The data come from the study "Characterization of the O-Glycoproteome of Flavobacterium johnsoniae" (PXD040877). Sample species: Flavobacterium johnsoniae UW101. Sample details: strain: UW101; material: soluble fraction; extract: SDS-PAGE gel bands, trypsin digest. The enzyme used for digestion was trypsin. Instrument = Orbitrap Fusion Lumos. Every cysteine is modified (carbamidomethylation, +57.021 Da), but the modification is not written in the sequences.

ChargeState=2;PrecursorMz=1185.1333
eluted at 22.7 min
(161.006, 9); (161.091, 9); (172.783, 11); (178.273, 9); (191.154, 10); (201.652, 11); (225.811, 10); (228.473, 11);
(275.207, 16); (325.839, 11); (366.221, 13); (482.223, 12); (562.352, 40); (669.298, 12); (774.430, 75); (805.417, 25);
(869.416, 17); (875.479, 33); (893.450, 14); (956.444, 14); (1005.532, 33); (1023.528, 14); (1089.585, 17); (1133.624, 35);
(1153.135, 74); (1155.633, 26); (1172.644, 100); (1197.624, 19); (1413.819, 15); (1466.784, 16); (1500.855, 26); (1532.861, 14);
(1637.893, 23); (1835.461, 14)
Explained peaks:
- 275.21: y2
- 562.35: y5
- 774.43: y7
- 805.42: b7-CH4SO
- 869.42: b7
- 875.48: y8
- 956.44: b8
- 1005.53: y18-NH3(2+)
- 1133.62: b10-CH4SO
- 1153.14: precursor-CH4SO(2+)
- 1172.64: y11
- 1197.62: b10
- 1413.82: y13
- 1500.86: y14
Assignment: VKDM(ox)IEHSLKPTVTPDTSVKK
Conf.: fairly high
Modifications: oxidation on M4
Formula: C103H177N27O34S
Theoretical neutral mass: 2368.2672 Da
Share of listed intensity explained: 66%
Bond coverage: 7 of 20
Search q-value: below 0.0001
Source protein: KpsF/GutQ family protein (Fjoh_0282, A5FNA5)
Precursor neutral mass: 2368.252 Da